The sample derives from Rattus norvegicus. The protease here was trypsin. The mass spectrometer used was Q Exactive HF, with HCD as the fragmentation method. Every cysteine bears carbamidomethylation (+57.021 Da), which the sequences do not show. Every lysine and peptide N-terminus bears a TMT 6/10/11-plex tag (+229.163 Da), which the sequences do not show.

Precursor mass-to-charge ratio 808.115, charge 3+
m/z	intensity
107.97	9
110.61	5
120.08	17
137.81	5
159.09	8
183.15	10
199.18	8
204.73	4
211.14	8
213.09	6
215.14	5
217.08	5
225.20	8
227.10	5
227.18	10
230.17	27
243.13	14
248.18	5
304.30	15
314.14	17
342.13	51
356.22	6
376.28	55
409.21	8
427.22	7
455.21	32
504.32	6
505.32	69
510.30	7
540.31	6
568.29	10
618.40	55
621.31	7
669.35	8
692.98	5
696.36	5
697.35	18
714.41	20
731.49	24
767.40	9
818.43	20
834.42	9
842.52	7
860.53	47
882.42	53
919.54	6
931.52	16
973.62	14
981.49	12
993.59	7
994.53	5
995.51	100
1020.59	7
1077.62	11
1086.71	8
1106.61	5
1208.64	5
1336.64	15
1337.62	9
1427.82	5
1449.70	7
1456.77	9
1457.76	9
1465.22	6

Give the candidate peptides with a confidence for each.
  AFM[+15.9949]TADLPN[+0.9840]ELIELLEK, 0.95

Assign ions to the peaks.
120.08 = imm F | 183.15 = int. LP-CO | 199.18 = int. LI-CO | 211.14 = int. LP | 213.09 = int. PN[+0.9840] | 215.14 = int. EL-CO | 227.18 = int. LI | 230.17 = cleaved tag | 243.13 = int. EL | 342.13 = int. PN[+0.9840]E | 356.22 = int. ELI | 376.28 = y1 | 455.21 = int. LPN[+0.9840]E | 505.32 = y2 | 618.40 = y3 | 696.36 = b4 | 697.35 = int. PN[+0.9840]ELIE | 714.41 = y10^2 | 731.49 = y4 | 767.40 = b5 | 818.43 = b6-CH4SO | 842.52 = y5-H2O | 860.53 = y5 | 882.42 = b6 | 931.52 = b7-CH4SO | 973.62 = y6 | 995.51 = b7 | 1086.71 = y7 | 1336.64 = b10 | 1427.82 = y10 | 1449.70 = b11

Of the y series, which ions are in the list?
y1, y2, y3, y4, y5, y6, y7 and y10.

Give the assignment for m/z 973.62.
Peak m/z 973.62 -> y6: the last 6 residues (IELLEK), charge 1+.

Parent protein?
Clathrin heavy chain 1 (Cltc, P11442), residues 994 to 1010.